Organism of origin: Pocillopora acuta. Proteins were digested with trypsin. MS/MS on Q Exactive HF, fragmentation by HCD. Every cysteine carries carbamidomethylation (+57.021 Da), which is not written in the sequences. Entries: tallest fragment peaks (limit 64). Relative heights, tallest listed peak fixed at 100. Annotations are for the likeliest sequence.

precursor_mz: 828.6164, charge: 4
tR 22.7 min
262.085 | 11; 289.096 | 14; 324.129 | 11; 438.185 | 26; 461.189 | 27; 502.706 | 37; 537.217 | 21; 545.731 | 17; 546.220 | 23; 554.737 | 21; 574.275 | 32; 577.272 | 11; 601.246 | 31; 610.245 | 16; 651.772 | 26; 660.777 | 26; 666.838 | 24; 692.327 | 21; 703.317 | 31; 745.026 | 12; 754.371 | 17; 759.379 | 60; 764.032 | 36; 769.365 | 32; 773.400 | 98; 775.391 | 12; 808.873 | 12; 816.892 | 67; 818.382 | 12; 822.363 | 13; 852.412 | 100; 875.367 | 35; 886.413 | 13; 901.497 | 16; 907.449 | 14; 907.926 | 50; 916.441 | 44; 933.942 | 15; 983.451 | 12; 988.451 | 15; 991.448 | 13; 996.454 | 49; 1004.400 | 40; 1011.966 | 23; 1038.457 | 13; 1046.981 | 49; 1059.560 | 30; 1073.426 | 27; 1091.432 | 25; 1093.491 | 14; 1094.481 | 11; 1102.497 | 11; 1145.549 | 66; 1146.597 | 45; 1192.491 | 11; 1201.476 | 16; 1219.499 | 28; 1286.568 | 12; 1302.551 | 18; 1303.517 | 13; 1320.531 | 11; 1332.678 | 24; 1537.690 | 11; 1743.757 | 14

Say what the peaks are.
852.412 is y15^2+; 773.400 is y6; 816.892 is y14^2+; 759.379 is y13^2+; 907.926 is y16-17^2+; 1046.981 is y18^2+; 996.454 is y17^2+; 1146.597 is y10; 916.441 is y16^2+; 1004.400 is b9; 502.706 is b9^2+; 875.367 is b8; 574.275 is b5; 703.317 is b6; 601.246 is b11-18^2+; 1059.560 is y9; 1219.499 is b11; 1073.426 is b10-18; 461.189 is b4; 651.772 is b12-18^2+; 438.185 is b8^2+; 660.777 is b12^2+; 1091.432 is b10; 666.838 is y11^2+; 1332.678 is y11; 546.220 is b10^2+; 537.217 is b10-18^2+; 1302.551 is b12-18; 1201.476 is b11-18; 610.245 is b11^2+; 901.497 is y7; 907.449 is y16-18^2+; 289.096 is CQ internal; 1303.517 is b12-17; 1038.457 is y18-17^2+; 262.085 is TC internal; 324.129 is b3; 577.272 is y4; 1102.497 is y19-17^2+; 1320.531 is b12

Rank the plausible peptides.
ADHHLEGDESQTCQADGQWSGTKPVCLER
Match confidence: 99%

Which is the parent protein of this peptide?
Sushi, von Willebrand factor type A, EGF and pentraxin domain-containing protein 1 (pdam_00004327, A0A3M6T8D1, Pocillopora damicornis), residues 2224 to 2252; number of other genes with the same peptide: 1.

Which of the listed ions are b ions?
b3, b4, b5, b6, b8, b9, b10, b11 and b12.